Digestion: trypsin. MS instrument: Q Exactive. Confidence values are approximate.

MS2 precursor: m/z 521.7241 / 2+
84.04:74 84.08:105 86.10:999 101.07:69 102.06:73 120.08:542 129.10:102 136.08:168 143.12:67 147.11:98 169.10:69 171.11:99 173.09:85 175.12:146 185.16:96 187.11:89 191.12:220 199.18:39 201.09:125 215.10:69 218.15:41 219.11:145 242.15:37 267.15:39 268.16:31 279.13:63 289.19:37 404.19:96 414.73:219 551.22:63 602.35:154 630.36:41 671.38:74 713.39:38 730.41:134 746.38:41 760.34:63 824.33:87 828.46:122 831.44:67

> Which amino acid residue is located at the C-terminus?
Arginine, symbol R.

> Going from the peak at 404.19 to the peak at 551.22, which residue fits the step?
The step is 147.03; methionine (M) with oxidation has residue mass 147.04 and matches it.

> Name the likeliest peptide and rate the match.
1) FASWM(ox)GGDR (prob. 99%)

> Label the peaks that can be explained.
* 120.08 = immonium F
* 175.12 = y1
* 191.12 = a2
* 219.11 = b2
* 404.19 = y4
* 551.22 = y5
* 760.34 = y7-CH4SO
* 824.33 = y7